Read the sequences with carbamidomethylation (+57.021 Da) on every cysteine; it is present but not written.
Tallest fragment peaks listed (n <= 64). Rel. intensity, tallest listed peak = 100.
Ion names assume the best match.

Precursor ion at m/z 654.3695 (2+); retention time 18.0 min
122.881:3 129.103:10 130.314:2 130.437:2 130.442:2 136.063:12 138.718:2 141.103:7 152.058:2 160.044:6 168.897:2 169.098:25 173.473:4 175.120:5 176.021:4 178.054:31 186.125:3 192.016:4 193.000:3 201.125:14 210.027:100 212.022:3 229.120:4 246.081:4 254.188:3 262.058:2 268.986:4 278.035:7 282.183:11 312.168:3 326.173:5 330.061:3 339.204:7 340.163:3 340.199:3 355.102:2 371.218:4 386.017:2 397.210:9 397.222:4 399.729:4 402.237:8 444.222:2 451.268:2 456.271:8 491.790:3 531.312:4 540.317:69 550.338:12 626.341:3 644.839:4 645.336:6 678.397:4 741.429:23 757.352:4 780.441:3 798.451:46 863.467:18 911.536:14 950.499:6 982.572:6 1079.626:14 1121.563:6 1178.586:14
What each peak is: 402.237 = y4; 741.429 = y8; 371.218 = y8^2; 798.451 = y9; 399.729 = y9^2; 911.536 = y10; 456.271 = y10^2; 982.572 = y11; 491.790 = y11^2; 1079.626 = y12; 540.317 = y12^2; 229.120 = b2; 326.173 = b3; 397.210 = b4; 129.103 = y1-H2O; 186.125 = y2-H2O; 780.441 = y9-H2O; 531.312 = y12-H2O^2; 201.125 = a2; 282.183 = int IPA; 339.204 = int PAIG; 340.199 = int PGGK
Hits: {"DIPAIGPGGKPTGK": 0.90}
Modifications: none
Elemental formula: C58H98N16O18
Precursor mass error: -0.0 ppm
Intensity explained: 45%
Bonds covered: 6 of 13
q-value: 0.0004
Species: Kuenenia stuttgartiensis
Neutral mass: 1306.724 Da

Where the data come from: In terms of species, the sample is from Candidatus Kuenenia stuttgartensis. Conditions of this sample: run type: fraction series; strain: CSTR1; material: cell extract; extract: size exclusion fraction F4 (0.5 mL); fraction: F4. The protein sample was treated with trypsin for digestion. Acquired on Orbitrap Fusion with HCD.